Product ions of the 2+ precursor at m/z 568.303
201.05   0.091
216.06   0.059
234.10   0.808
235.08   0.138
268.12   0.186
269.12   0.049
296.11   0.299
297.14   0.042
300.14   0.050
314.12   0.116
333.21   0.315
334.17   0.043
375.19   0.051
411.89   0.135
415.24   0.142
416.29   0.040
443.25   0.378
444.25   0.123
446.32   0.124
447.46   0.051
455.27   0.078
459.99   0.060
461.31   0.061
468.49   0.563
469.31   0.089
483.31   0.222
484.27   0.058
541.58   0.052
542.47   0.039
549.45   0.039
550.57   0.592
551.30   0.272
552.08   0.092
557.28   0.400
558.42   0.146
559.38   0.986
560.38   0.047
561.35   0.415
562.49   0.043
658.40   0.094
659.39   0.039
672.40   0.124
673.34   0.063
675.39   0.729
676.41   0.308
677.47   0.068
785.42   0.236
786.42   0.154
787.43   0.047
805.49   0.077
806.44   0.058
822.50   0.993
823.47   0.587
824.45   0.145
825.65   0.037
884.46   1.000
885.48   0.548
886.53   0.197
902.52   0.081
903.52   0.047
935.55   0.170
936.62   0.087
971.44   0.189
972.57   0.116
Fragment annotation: 234.10: y2 +SK, 333.21: y3 +V, 446.32: y4 +L, 561.35: y5 +D, 675.39: y6 +N, 822.50: y7 +F, 411.89: y7^2, 935.55: y8 +I, 468.49: y8^2, 201.05: b2 +EA, 314.12: b3 +I, 461.31: b4 +F, 902.52: b8, 216.06: y2-H2O, 658.40: y6-NH3, 805.49: y7-NH3, 296.11: b3-H2O, 443.25: b4-H2O, 557.28: b5-H2O, 672.40: b6-H2O, 785.42: b7-H2O, 884.46: b8-H2O, 971.44: b9-H2O, 559.38: precursor-H2O^2, 444.25: b4-H2O M+1, 447.46: y4 M+1, 558.42: b5-H2O M+1, 562.49: y5 M+1, 659.39: y6-NH3 M+1, 676.41: y6 M+1, 823.47: y7 M+1, 885.48: b8-H2O M+1, 903.52: b8 M+1, 936.62: y8 M+1, 972.57: b9-H2O M+1
Best candidate: EAIFNDLVSK [0.99]
Theoretical neutral mass: 1134.5921 Da
Intensity explained: 77%
Backbone bonds with an ion: 7 of 9
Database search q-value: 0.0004

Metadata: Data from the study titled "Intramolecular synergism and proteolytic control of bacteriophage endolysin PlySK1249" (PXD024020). Species listed for the study: Streptococcus agalactiae FSL S3-026 and Streptococcus dysgalactiae subsp. equisimilis SK1249. The study examines how the multidomain architecture of the Streptococcus dysgalactiae phage endolysin PlySK1249 (amidase, LysM binding and CHAP endopeptidase domains) contributes to lysis and how host cell wall proteases cleave it. LC-MS/MS was used for three purposes: peptidoglycan digests from the full enzyme and truncated constructs, gel bands of proteolysed endolysin, and size-exclusion fractions of a cell wall protein extract, to identify the proteases. The peptides result from digestion with trypsin. MS2 resolution: low (0.5 m/z tolerance).